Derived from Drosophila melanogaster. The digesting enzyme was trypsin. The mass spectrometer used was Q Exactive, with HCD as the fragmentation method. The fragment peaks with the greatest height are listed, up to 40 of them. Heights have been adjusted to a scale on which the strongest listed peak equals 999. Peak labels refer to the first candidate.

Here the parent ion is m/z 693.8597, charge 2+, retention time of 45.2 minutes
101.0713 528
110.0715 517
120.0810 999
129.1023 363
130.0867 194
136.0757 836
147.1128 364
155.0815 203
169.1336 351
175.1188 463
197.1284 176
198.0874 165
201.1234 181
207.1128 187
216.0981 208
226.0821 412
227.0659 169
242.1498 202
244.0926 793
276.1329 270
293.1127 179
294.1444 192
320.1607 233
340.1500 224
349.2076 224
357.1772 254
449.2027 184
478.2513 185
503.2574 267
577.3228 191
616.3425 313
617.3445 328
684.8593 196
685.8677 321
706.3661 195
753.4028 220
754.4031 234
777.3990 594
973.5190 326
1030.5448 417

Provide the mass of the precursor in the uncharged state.
(m/z − 1.00728) × 2 = 1385.705 Da.

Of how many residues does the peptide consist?
It contains 13 residues.

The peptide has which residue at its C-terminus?
Lysine [K].

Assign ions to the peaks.
147.1128 is y1 +K; 349.2076 is y3 +TT; 478.2513 is y4 +E; 577.3228 is y5 +V; 706.3661 is y6 +E; 777.3990 is y7 +A; 973.5190 is y9 +PV; 1030.5448 is y10 +G; 244.0926 is b2 +QD; 357.1772 is b3 +L; 129.1023 is y1-H2O; 130.0867 is y1-NH3; 226.0821 is b2-H2O; 227.0659 is b2-NH3; 340.1500 is b3-NH3; 101.0713 is a1; 216.0981 is a2; 684.8593 is prec-H2O^2; 155.0815 is internal GP; 169.1336 is internal PV-CO; 197.1284 is internal PV

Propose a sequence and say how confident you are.
QDLGPVAEVETTK
Assignment confidence: almost certain, 99%

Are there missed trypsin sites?
Missed cleavages: none.

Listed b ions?
b2 and b3.

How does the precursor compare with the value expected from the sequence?
The calculated m/z comes out at 693.8592, for an error of +0.7 ppm.